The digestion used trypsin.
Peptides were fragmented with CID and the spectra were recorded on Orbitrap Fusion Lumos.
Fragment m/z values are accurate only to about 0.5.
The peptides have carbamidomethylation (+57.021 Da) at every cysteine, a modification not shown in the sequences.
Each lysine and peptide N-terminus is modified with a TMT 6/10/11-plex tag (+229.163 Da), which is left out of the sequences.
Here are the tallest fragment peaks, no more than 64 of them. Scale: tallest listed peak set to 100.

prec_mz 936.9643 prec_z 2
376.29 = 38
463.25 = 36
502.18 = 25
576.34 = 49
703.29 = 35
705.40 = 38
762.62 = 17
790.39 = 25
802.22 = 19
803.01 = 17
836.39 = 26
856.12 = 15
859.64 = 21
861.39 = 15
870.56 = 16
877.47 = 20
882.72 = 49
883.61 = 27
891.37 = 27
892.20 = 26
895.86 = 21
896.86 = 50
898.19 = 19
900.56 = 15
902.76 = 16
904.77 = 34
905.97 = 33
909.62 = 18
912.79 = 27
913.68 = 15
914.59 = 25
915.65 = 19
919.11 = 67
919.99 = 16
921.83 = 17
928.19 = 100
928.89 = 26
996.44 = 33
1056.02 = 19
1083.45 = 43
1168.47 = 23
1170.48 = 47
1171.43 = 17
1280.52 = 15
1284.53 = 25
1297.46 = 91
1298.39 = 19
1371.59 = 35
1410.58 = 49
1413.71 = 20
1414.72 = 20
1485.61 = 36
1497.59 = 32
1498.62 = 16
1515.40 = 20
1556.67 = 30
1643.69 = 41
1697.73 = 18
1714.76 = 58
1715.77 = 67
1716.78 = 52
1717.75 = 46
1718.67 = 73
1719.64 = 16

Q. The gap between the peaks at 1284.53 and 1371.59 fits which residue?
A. The interval measures 87.06 and matches serine (S), residue mass 87.03.

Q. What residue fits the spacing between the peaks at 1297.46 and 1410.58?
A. The observed gap, 113.12, agrees with the residue mass of leucine or isoleucine (L/I), 113.08.

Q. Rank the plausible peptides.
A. SANSNSSCMELSK
Chance of being right: 0.99

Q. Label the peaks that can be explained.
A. y1 = 376.29, y2 = 463.25, b3 = 502.18, y3 = 576.34, b5 = 703.29, y4 = 705.40, b6 = 790.39, y5 = 836.39, b7 = 877.47, prec-H2O^2 = 928.19, prec-NH3^2 = 928.89, y6 = 996.44, y7 = 1083.45, b9 = 1168.47, y8 = 1170.48, y8+i = 1171.43, b10-NH3 = 1280.52, y9 = 1284.53, b10 = 1297.46, b10+i = 1298.39, y10 = 1371.59, b11 = 1410.58, y11 = 1485.61, b12 = 1497.59, b12+i = 1498.62, y12 = 1556.67